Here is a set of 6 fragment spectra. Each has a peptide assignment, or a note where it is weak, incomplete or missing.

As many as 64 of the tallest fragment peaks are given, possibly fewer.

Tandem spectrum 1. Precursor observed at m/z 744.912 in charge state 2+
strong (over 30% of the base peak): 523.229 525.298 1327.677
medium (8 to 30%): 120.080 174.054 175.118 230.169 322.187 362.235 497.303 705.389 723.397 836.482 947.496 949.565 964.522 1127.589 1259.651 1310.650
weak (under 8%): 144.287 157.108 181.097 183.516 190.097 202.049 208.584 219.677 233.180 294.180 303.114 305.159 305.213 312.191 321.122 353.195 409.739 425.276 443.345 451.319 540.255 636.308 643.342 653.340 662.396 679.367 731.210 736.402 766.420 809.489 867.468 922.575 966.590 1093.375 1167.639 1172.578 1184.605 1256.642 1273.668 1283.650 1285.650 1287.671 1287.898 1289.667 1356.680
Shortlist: {"(+304.21)-GYPTLLW(+31.99)FR": 0.90}
Peak assignments: 175.118 -> y1+, 322.187 -> y2+, 540.255 -> y3+, 653.340 -> y4+, 766.420 -> y5+, 867.468 -> y6+, 964.522 -> y7+, 1127.589 -> y8+, 362.235 -> b1+, 525.298 -> b2+, 723.397 -> b4+, 836.482 -> b5+, 949.565 -> b6+, 1167.639 -> b7+, 157.108 -> y1-H2O+, 305.159 -> y2-NH3+, 523.229 -> y3-NH3+, 636.308 -> y4-NH3+, 947.496 -> y7-NH3+, 705.389 -> b4-H2O+, 497.303 -> a2+, 736.402 -> prec-NH3++, 294.180 -> int. PTL-H2O, 312.191 -> int. PTL, 425.276 -> int. PTLL, 643.342 -> int. PTLLW(+31.99), 120.080 -> immonium F, 305.213 -> cleaved tag

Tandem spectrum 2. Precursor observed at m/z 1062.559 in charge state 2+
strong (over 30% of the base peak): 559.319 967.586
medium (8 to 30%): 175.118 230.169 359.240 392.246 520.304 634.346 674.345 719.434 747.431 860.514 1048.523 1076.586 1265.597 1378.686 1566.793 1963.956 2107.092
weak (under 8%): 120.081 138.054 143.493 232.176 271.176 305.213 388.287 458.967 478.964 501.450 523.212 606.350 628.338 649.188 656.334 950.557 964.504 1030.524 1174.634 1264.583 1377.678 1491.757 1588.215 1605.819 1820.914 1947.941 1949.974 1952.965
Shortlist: {"(+304.21)-SQNIITDSSSLN(+0.98)AEAIR": 0.99}
Peak assignments: 175.118 -> y1+, 359.240 -> y3+, 559.319 -> y5+, 674.345 -> y6+, 1048.523 -> y10+, 1377.678 -> y13+, 392.246 -> b1+, 520.304 -> b2+, 634.346 -> b3+, 747.431 -> b4+, 860.514 -> b5+, 1076.586 -> b7+, 271.176 -> y2-NH3+, 656.334 -> y6-H2O+, 606.350 -> a3+, 719.434 -> a4+, 305.213 -> cleaved tag

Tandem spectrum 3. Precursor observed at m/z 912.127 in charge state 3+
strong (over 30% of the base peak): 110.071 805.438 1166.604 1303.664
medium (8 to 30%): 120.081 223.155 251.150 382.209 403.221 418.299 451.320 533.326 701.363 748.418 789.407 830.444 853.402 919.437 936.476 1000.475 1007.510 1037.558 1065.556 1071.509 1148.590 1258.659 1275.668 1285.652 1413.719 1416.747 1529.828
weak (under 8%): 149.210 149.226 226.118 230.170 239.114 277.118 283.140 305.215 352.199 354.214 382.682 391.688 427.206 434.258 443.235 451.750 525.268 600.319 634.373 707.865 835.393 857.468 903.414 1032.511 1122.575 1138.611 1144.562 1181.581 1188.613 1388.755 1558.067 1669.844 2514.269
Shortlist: {"[+304.2071]-EM[+15.9949]NSAFAHLPQGVLW[+31.9898]TC[+45.9877]K[+304.2071]": 0.40}
Peak assignments: 451.320 -> y1+, 600.319 -> y2+, 701.363 -> y3+, 919.437 -> y4+, 1032.511 -> y5+, 1188.613 -> y7+, 1413.719 -> y9+, 434.258 -> b1+, 853.402 -> b5+, 1000.475 -> b6+, 1071.509 -> b7+, 789.407 -> b5-CH4SO+, 835.393 -> b5-H2O+, 936.476 -> b6-CH4SO+, 1007.510 -> b7-CH4SO+, 1303.664 -> b9-H2O+, 283.140 -> int. PQG, 382.209 -> int. PQGV, 427.206 -> int. AFAH, 110.071 -> immonium H, 120.081 -> immonium F, 305.215 -> cleaved tag

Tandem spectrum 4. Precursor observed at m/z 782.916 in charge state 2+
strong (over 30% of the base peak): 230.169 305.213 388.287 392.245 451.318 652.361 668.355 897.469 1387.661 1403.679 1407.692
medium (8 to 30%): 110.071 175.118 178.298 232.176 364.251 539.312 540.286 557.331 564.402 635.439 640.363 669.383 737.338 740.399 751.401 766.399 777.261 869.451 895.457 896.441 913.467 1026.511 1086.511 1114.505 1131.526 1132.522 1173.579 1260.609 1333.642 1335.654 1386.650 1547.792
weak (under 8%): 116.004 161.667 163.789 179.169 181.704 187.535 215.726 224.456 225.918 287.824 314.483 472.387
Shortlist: {"(+304.21)-SFENNW(+31.99)K(+304.21)": 0.90}
Peak assignments: 451.318 -> y1+, 669.383 -> y2+, 897.469 -> y4+, 1026.511 -> y5+, 1173.579 -> y6+, 392.245 -> b1+, 539.312 -> b2+, 668.355 -> b3+, 896.441 -> b5+, 1114.505 -> b6+, 652.361 -> y2-NH3+, 766.399 -> y3-NH3+, 364.251 -> a1+, 640.363 -> a3+, 1086.511 -> a6+, 305.213 -> cleaved tag

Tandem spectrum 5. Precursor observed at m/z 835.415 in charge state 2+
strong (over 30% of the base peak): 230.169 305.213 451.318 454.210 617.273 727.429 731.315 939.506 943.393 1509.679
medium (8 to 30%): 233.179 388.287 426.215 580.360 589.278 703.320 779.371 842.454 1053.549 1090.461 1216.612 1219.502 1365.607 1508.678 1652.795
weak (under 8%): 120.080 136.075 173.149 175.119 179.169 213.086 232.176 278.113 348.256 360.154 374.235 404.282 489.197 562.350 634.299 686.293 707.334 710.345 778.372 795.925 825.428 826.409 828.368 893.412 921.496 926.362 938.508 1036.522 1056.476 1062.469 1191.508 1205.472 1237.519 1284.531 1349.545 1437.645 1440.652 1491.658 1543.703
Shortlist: {"[+304.2071]-C[+45.9877]YNPDFEK[+304.2071]": 0.90}
Peak assignments: 451.318 -> y1+, 580.360 -> y2+, 727.429 -> y3+, 842.454 -> y4+, 939.506 -> y5+, 1053.549 -> y6+, 1216.612 -> y7+, 454.210 -> b1+, 617.273 -> b2+, 731.315 -> b3+, 828.368 -> b4+, 943.393 -> b5+, 1090.461 -> b6+, 1219.502 -> b7+, 562.350 -> y2-H2O+, 825.428 -> y4-NH3+, 921.496 -> y5-H2O+, 1036.522 -> y6-NH3+, 926.362 -> b5-NH3+, 426.215 -> a1+, 589.278 -> a2+, 703.320 -> a3+, 1062.469 -> a6+, 1191.508 -> a7+, 826.409 -> prec-H2O++, 213.086 -> int. PD, 278.113 -> int. YN, 360.154 -> int. PDF, 489.197 -> int. PDFE, 120.080 -> immonium F, 136.075 -> immonium Y, 305.213 -> cleaved tag

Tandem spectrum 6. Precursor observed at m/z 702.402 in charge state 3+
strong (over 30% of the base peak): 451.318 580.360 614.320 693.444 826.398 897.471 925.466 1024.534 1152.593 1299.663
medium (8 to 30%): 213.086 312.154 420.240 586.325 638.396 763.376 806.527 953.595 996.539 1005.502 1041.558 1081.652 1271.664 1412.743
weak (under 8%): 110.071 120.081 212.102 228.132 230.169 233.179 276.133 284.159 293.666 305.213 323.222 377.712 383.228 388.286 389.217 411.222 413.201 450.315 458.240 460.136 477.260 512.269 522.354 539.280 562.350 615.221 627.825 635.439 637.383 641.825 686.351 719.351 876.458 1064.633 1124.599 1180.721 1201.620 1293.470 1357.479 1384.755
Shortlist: {"(+304.21)-N(+0.98)GHPDVVQFLLEK(+304.21)": 0.99}
Peak assignments: 451.318 -> y1+, 580.360 -> y2+, 693.444 -> y3+, 806.527 -> y4+, 953.595 -> y5+, 1081.652 -> y6+, 1180.721 -> y7+, 420.240 -> b1+, 477.260 -> b2+, 614.320 -> b3+, 826.398 -> b5+, 925.466 -> b6+, 1024.534 -> b7+, 1152.593 -> b8+, 1299.663 -> b9+, 1412.743 -> b10+, 562.350 -> y2-H2O+, 1064.633 -> y6-NH3+, 641.825 -> b9-NH3++, 586.325 -> a3+, 897.471 -> a6+, 996.539 -> a7+, 1124.599 -> a8+, 1271.664 -> a9+, 1384.755 -> a10+, 213.086 -> int. PD, 228.132 -> int. VQ, 276.133 -> int. QF, 312.154 -> int. PDV, 389.217 -> int. QFL, 411.222 -> int. PDVV, 539.280 -> int. PDVVQ, 686.351 -> int. PDVVQF, 110.071 -> immonium H, 120.081 -> immonium F, 305.213 -> cleaved tag

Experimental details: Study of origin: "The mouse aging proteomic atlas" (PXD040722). Sample origin: Mus musculus. Proteolysis was carried out with trypsin. Measured on Orbitrap Fusion Lumos.